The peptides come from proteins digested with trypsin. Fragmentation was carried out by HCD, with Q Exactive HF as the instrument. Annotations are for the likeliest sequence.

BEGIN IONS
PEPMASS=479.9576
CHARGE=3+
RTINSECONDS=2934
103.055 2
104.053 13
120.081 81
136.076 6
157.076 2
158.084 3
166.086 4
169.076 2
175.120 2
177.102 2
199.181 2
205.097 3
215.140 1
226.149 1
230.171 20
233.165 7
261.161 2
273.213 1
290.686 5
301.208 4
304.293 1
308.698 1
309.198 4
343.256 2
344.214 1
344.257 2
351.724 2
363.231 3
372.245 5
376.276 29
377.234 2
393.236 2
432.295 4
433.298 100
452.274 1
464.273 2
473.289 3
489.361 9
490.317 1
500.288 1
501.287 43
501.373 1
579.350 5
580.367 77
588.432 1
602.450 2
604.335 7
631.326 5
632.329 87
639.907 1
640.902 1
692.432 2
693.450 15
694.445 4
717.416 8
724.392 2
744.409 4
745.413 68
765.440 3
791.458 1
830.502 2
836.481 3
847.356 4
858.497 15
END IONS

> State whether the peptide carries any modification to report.
Yes. What should be reported: a TMT 6/10/11-plex tag on the N-terminus and a TMT 6/10/11-plex tag on K9.

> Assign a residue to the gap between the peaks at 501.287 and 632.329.
Here the gap is 131.042, a match for methionine (M) with its residue mass of 131.040.

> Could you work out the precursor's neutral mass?
Computed: 1436.851 Da. Method: (m/z − 1.00728) × 3.

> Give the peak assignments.
376.276 = y1 | 433.298 = y2 | 580.367 = y3 | 290.686 = y3^2+ | 693.450 = y4 | 301.208 = b1 | 372.245 = b2 | 501.287 = b3 | 632.329 = b4 | 745.413 = b5 | 858.497 = b6 | 273.213 = a1 | 473.289 = a3 | 604.335 = a4 | 717.416 = a5 | 830.502 = a6 | 177.102 = int. FG-CO | 205.097 = int. FG | 233.165 = int. LF-CO | 261.161 = int. LF | 104.053 = imm(M) | 120.081 = imm(F) | 230.171 = intact tag

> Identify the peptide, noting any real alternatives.
(tmt)-AAEMLLFGK(tmt)
Certainty: almost certain
Alternative assignments: -

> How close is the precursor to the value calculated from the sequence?
With a calculated m/z of 479.9562, the error comes to +3.0 ppm.

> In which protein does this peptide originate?
Enoyl-CoA delta isomerase 2 (Eci2, Q5XIC0), residues 293 to 301 (shared; other genes: 1).

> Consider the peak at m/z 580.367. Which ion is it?
Peak m/z 580.367 -> y3: the last 3 residues (FGK), charge 1+.